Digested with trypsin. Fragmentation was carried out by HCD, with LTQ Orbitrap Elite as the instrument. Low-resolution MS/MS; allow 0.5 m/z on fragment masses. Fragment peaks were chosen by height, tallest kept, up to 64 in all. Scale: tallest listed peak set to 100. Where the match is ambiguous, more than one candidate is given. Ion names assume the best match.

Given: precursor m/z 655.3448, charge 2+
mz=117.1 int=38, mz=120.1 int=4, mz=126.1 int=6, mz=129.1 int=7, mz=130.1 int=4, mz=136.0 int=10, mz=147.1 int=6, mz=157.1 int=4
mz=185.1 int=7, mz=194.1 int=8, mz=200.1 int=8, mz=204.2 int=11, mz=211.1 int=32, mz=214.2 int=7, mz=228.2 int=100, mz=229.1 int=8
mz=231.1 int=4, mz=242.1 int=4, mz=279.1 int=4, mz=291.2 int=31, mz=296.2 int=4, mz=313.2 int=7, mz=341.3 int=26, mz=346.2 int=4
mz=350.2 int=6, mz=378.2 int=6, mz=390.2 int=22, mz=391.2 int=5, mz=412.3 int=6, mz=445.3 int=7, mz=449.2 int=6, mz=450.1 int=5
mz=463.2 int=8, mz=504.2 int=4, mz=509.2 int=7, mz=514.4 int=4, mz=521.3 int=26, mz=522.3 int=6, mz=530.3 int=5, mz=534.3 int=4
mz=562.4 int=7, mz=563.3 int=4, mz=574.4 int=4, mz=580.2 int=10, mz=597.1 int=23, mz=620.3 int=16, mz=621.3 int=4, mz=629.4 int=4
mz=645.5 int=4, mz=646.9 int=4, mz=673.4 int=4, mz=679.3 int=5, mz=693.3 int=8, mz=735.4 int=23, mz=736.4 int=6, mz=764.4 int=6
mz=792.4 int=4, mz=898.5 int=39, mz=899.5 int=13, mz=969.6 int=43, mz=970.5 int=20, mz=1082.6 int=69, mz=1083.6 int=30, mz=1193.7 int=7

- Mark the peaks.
  147.1 is y1 +K; 204.2 is y2 +G; 291.2 is y3 +S; 390.2 is y4 +V; 521.3 is y5 +M; 620.3 is y6 +V; 735.4 is y7 +D; 898.5 is y8 +Y; 969.6 is y9 +A; 1082.6 is y10 +L; 228.2 is b2 +VQ; 341.3 is b3 +L; 412.3 is b4 +A; 129.1 is y1-18; 504.2 is y5-17; 1193.7 is y11-17; 597.1 is y11-18^2+; 211.1 is b2-17; 673.4 is b6-17; 200.1 is a2; 313.2 is a3; 136.0 is imm. Y; 391.2 is y4 13C; 522.3 is y5 13C; 621.3 is y6 13C; 736.4 is y7 13C; 899.5 is y8 13C; 970.5 is y9 13C; 1083.6 is y10 13C

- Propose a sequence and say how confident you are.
  VQLAYDVMVSGK [99%]

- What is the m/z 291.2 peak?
  mz=291.2; ion=y3; description=the last 3 residues (SGK), charge 1+

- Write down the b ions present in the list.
  b2, b3 and b4.

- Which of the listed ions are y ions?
  y1, y2, y3, y4, y5, y6, y7, y8, y9 and y10.